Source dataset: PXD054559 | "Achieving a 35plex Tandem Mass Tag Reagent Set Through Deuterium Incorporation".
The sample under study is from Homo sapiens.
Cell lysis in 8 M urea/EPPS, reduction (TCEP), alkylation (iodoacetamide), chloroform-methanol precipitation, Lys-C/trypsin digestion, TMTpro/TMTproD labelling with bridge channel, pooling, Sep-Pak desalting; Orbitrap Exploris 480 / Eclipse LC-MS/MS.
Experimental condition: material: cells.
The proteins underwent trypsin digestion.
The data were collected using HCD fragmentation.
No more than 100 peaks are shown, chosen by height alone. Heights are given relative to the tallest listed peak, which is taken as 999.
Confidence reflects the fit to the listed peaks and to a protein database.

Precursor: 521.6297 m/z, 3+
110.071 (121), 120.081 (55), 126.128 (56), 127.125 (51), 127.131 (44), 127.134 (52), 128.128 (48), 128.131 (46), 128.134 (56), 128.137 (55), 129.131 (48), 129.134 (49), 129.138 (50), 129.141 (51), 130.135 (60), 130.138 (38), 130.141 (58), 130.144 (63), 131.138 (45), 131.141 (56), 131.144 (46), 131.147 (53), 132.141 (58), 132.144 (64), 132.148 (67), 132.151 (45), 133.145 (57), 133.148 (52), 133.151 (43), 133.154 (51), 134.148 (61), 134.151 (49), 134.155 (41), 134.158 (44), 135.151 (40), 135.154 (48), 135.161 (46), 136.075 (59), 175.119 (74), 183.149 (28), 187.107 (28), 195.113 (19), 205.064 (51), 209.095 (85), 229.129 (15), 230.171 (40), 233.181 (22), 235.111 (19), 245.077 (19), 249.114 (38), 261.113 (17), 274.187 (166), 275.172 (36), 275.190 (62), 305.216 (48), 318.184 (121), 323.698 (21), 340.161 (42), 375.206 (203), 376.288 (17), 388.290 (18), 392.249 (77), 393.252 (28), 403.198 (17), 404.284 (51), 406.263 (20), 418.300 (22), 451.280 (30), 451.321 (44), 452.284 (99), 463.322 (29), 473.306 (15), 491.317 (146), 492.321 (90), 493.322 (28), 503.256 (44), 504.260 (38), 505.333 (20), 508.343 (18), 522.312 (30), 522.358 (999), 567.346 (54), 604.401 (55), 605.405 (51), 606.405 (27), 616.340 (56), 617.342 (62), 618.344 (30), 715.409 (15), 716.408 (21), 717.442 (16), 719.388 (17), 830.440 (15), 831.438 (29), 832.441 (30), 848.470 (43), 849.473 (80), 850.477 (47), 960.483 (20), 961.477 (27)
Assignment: [+304.2071]-SVIEDVINDVR (confident, 99%)
Calculated monoisotopic mass: 1561.8636 Da; Precursor mass error: +2.3 ppm; Backbone bonds with an ion: 10 of 10; Neutral mass: 1561.867 Da; Order not fixed by the main ion series: none
Identified fragments: 274.187 [y2], 491.317 [b2], 492.321 [b2 13C], 392.249 [b1], 175.119 [y1], 132.148 [tag reporter], 132.144 [tag reporter], 130.144 [tag reporter], 275.190 [y2 13C], 134.148 [tag reporter], 130.135 [tag reporter], 132.141 [tag reporter], 130.141 [tag reporter], 133.145 [tag reporter], 128.134 [tag reporter], 616.340 [y5], 126.128 [tag reporter], 131.141 [tag reporter], 604.401 [b3], 128.137 [tag reporter], 131.147 [tag reporter], 127.134 [tag reporter], 133.148 [tag reporter], 127.125 [tag reporter], 133.154 [tag reporter], 129.141 [tag reporter], 129.138 [tag reporter], 129.134 [tag reporter], 134.151 [tag reporter], 305.216 [intact tag], 135.154 [tag reporter], 128.128 [tag reporter], 129.131 [tag reporter], 135.161 [tag reporter], 128.131 [tag reporter], 131.144 [tag reporter], 131.138 [tag reporter], 132.151 [tag reporter], 134.158 [tag reporter], 127.131 [tag reporter], 503.256 [y4], 133.151 [tag reporter], 848.470 [b5], 134.155 [tag reporter], 135.151 [tag reporter], 130.138 [tag reporter], 463.322 [a2], 493.322 [b2 13C2], 393.252 [b1 13C], 195.113 [y3++], 715.409 [y6], 830.440 [y7], 473.306 [b2-H2O]